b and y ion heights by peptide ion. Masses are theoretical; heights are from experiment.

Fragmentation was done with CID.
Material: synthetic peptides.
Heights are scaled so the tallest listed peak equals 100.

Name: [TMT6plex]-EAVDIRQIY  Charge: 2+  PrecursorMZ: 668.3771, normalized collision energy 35
359.213	4	b1
430.250	3	b2
457.269	8	b6²⁺
521.298	4	b7²⁺
529.318	4	b3
577.840	10	b8²⁺
644.345	100	b4
692.409	95	y5
757.429	3	b5
807.436	2	y6
906.504	1	y7
913.530	1	b6
977.541	3	y8

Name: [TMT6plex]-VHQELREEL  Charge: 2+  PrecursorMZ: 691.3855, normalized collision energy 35
329.239	16	b1
330.190	3	y5²⁺
362.203	5	b4²⁺
390.187	10	y3
418.745	6	b5²⁺
458.740	2	y7²⁺
466.298	15	b2
496.796	19	b6²⁺
527.270	11	y8²⁺
546.288	7	y4
561.317	16	b7²⁺
594.356	14	b3
625.838	72	b8²⁺
659.372	100	y5
723.399	47	b4
788.415	7	y6
836.483	7	b5
916.473	11	y7
1053.532	40	y8

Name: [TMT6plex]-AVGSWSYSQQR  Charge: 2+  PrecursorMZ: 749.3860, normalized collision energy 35
301.207	56	b1
303.178	4	y2
400.276	42	b2
431.236	5	y3
457.297	21	b3
518.268	12	y4
544.329	27	b4
599.286	2	y10²⁺
681.331	19	y5
730.409	38	b5
768.363	33	y6
817.441	44	b6
954.443	28	y7
980.504	32	b7
1041.475	24	y8
1067.536	24	b8
1098.496	100	y9
1195.594	21	b9
1197.565	71	y10
1323.653	21	b10

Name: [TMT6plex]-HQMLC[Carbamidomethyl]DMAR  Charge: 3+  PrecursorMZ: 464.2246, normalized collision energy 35
175.119	3	y1
184.118	3	b1²⁺
246.156	5	y2
248.147	70	b2²⁺
313.668	74	b3²⁺
326.631	12	y5²⁺
367.229	42	b1
370.210	41	b4²⁺
377.197	20	y3
383.173	15	y6²⁺
448.693	6	y7²⁺
450.225	9	b5²⁺
492.223	36	y4
495.288	36	b2
507.739	28	b6²⁺
512.722	6	y8²⁺
573.259	3	b7²⁺
608.777	2	b8²⁺
626.328	36	b3
652.254	100	y5
739.412	13	b4
765.338	42	y6
896.379	7	y7

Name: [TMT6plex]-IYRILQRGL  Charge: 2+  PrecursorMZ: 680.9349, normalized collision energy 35
343.254	22	b1
345.224	6	y3
388.255	1	b4²⁺
428.280	1	y7²⁺
444.797	4	b5²⁺
473.283	8	y4
506.318	12	b2
508.826	13	b6²⁺
509.811	11	y8²⁺
586.367	16	y5
586.877	100	b7²⁺
615.388	35	b8²⁺
662.419	19	b3
699.451	25	y6
775.503	5	b4
855.552	5	y7
888.587	14	b5
1016.645	16	b6
1018.616	11	y8

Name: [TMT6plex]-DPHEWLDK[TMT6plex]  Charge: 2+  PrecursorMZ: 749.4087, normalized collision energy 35
345.197	78	b1
376.276	57	y1
491.303	14	y2
504.261	1	b6²⁺
528.787	3	y6²⁺
577.314	24	y7²⁺
579.309	12	b3
604.387	15	y3
708.351	22	b4
790.466	29	y4
894.431	9	b5
919.509	14	y5
1007.515	9	b6
1056.568	2	y6
1122.542	56	b7
1153.620	100	y7

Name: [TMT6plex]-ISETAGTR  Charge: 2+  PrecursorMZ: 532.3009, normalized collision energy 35
175.119	31	y1
253.140	2	y5²⁺
276.167	4	y2
333.188	7	y3
343.254	45	b1
361.177	3	y7²⁺
404.225	27	y4
430.286	25	b2
505.273	100	y5
559.329	45	b3
634.315	15	y6
660.377	35	b4
721.348	74	y7
731.414	39	b5
788.435	35	b6
889.483	37	b7

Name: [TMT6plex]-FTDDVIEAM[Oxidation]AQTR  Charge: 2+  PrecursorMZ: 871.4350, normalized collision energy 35
377.239	12	b1
404.225	2	y3
475.262	6	y4
478.286	7	b2
575.282	2	y10²⁺
593.313	85	b3
622.298	2	y5
693.335	19	y6
708.340	100	b4
807.409	32	b5
822.377	9	y7
920.493	28	b6
935.461	10	y8
1034.530	44	y9
1049.535	45	b7
1120.572	17	b8
1149.557	44	y10
1264.584	6	y11
1267.608	5	b9
1338.645	3	b10
1365.631	10	y12
1466.703	2	b11
1567.751	3	b12

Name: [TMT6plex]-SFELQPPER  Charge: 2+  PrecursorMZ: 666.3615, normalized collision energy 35
317.202	8	b1
401.214	2	y3
464.271	9	b2
498.267	41	y4
593.313	45	b3
626.326	8	y5
706.397	26	b4
739.410	34	y6
834.456	100	b5
868.452	10	y7
931.509	3	b6
1015.521	17	y8
1157.604	12	b8

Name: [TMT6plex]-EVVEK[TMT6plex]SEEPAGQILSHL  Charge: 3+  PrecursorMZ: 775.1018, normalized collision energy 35
269.161	6	y2
356.193	7	y3
359.213	3	b1
458.281	4	b2
469.277	4	y4
522.329	7	b5²⁺
532.790	4	y10²⁺
557.350	13	b3
565.845	3	b6²⁺
582.361	3	y5
597.312	2	y11²⁺
630.366	21	b7²⁺
640.828	2	y12²⁺
686.392	10	b4
694.887	76	b8²⁺
710.420	18	y6
743.414	37	b9²⁺
767.441	2	y7
778.932	6	b10²⁺
807.443	10	b11²⁺
819.457	6	y13²⁺
871.472	100	b12²⁺
883.978	2	y14²⁺
928.014	75	b13²⁺
933.512	2	y15²⁺
935.531	12	y9
983.046	2	y16²⁺
984.556	71	b14²⁺
1028.072	60	b15²⁺
1043.650	1	b5
1064.573	3	y10
1130.682	1	b6
1259.725	2	b7
1280.648	1	y12
1388.767	7	b8

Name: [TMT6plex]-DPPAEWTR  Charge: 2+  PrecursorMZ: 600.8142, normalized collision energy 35
175.119	2	y1
345.197	70	b1
428.719	3	y7²⁺
462.246	15	y3
591.289	4	y4
610.340	3	b4
662.326	1	y5
739.382	19	b5
759.378	3	y6
856.431	100	y7
925.462	4	b6
1026.509	3	b7

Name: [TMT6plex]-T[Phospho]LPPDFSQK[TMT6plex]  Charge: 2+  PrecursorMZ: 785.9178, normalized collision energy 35
376.276	13	y1
411.184	15	b1
427.234	7	y5²⁺
475.761	2	y6²⁺
504.334	2	y2
524.268	20	b2
591.366	5	y3
621.321	1	b3
738.435	47	y4
833.401	18	b5
853.462	3	y5
950.514	5	y6
980.469	1	b6
1047.567	100	y7
1160.651	31	y8
1195.560	2	b8

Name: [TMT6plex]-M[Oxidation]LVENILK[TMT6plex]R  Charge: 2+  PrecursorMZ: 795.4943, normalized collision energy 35
377.206	20	b1
436.798	15	y5²⁺
490.290	20	b2
532.377	15	y2
550.853	10	y7²⁺
589.358	25	b3
607.395	20	y8²⁺
645.461	15	y3
708.438	25	b8²⁺
718.401	90	b4
758.545	20	y4
832.444	10	b5
872.588	100	y5
945.528	5	b6
1001.630	35	y6
1058.612	10	b7
1100.699	30	y7
1213.783	40	y8
1415.870	40	b8